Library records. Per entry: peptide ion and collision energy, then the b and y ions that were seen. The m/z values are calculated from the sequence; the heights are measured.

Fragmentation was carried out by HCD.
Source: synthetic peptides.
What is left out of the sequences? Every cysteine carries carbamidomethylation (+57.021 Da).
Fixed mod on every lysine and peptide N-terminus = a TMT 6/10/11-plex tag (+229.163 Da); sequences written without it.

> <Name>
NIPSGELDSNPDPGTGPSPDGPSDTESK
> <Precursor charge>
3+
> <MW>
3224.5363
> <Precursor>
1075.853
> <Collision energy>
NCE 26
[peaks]
m/z: 344.213 | ab: 2 | label: b1
m/z: 376.276 | ab: 7 | label: y1
m/z: 457.297 | ab: 20 | label: b2
m/z: 463.308 | ab: 9 | label: y2
m/z: 525.269 | ab: 2 | label: y8++
m/z: 592.350 | ab: 2 | label: y3
m/z: 631.309 | ab: 37 | label: y10++
m/z: 693.398 | ab: 9 | label: y4
m/z: 723.352 | ab: 17 | label: y12++
m/z: 751.862 | ab: 26 | label: y13++
m/z: 802.386 | ab: 9 | label: y14++
m/z: 808.425 | ab: 4 | label: y5
m/z: 827.446 | ab: 11 | label: b6
m/z: 830.897 | ab: 2 | label: y15++
m/z: 879.423 | ab: 100 | label: y16++
m/z: 940.530 | ab: 7 | label: b7
m/z: 985.463 | ab: 37 | label: y18++
m/z: 992.510 | ab: 7 | label: y7
m/z: 1042.484 | ab: 2 | label: y19++
m/z: 1049.531 | ab: 26 | label: y8
m/z: 1055.557 | ab: 17 | label: b8
m/z: 1142.589 | ab: 9 | label: b9
m/z: 1256.632 | ab: 30 | label: b10
m/z: 1261.611 | ab: 20 | label: y10
m/z: 1445.696 | ab: 7 | label: y12
m/z: 1468.712 | ab: 28 | label: b12
m/z: 1502.717 | ab: 7 | label: y13
END

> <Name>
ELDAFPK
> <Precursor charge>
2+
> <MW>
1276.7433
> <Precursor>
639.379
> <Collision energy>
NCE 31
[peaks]
m/z: 359.213 | ab: 34 | label: b1
m/z: 376.276 | ab: 8 | label: y1
m/z: 472.297 | ab: 18 | label: b2
m/z: 473.328 | ab: 100 | label: y2
m/z: 587.324 | ab: 100 | label: b3
m/z: 620.397 | ab: 21 | label: y3
m/z: 658.361 | ab: 36 | label: b4
m/z: 691.434 | ab: 72 | label: y4
m/z: 805.429 | ab: 60 | label: b5
m/z: 806.461 | ab: 26 | label: y5
m/z: 902.482 | ab: 1 | label: b6
m/z: 919.545 | ab: 21 | label: y6
END

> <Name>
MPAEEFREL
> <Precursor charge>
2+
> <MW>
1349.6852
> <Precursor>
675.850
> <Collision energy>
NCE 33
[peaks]
m/z: 132.102 | ab: 2 | label: y1
m/z: 261.145 | ab: 2 | label: y2
m/z: 361.211 | ab: 100 | label: b1
m/z: 417.246 | ab: 3 | label: y3
m/z: 458.263 | ab: 2 | label: b2
m/z: 495.748 | ab: 5 | label: y8++
m/z: 529.301 | ab: 7 | label: b3
m/z: 545.781 | ab: 27 | label: b7++
m/z: 564.314 | ab: 46 | label: y4
m/z: 610.303 | ab: 15 | label: b8++
m/z: 658.343 | ab: 22 | label: b4
m/z: 693.357 | ab: 12 | label: y5
m/z: 787.386 | ab: 38 | label: b5
m/z: 822.399 | ab: 2 | label: y6
m/z: 893.436 | ab: 3 | label: y7
m/z: 934.454 | ab: 6 | label: b6
m/z: 990.489 | ab: 74 | label: y8
END